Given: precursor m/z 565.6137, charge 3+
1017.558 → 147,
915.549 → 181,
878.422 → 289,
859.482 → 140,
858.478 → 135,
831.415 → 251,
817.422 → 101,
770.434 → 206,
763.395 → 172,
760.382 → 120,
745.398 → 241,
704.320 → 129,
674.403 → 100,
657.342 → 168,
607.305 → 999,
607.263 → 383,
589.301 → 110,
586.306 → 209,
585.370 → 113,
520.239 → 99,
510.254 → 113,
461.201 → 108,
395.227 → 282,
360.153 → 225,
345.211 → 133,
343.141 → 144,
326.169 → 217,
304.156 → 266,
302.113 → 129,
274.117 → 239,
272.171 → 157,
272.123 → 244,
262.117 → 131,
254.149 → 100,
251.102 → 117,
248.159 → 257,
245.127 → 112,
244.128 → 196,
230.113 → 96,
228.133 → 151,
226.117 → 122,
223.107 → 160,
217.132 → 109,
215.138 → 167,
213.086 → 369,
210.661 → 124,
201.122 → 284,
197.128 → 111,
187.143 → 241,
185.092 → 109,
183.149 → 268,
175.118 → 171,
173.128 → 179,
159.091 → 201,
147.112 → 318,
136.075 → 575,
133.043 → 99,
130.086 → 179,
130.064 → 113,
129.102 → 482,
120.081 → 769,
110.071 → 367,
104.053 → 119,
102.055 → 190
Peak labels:
147.112 y1
248.159 y2
395.227 y3
510.254 y4
607.305 y5
304.156 y5²⁺
763.395 y7
878.422 y8
244.128 b2
704.320 b6
129.102 y1-H2O
130.086 y1-NH3
589.301 y5-H2O
226.117 b2-H2O
185.092 int(PD-CO)
197.128 int(VP)
213.086 int(PD)
254.149 int(GVP)
272.123 int(DGV)
326.169 int(PID)
360.153 int(PDF)
461.201 int(EYAP)
102.055 immonium E
120.081 immonium F
136.075 immonium Y
Match: DKEYAPIDGVPDFTK
Est. probability: 99%
Mods: none
Molecular formula: C77H115N17O26
Calculated mass: 1693.8199 Da
Error: -0.4 ppm
Specificity: one end was not made by the enzyme

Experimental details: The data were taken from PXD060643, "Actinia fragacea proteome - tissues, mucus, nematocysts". Organism: Actinia fragacea. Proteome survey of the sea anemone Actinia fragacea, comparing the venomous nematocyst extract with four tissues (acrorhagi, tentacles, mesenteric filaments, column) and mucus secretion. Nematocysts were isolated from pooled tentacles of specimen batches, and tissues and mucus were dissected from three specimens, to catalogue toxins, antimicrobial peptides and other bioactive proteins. Experimental condition: extract: SDT buffer protein extract, trypsin digest. The digest was prepared with trypsin. Instrument: Q Exactive HF; fragmentation: HCD.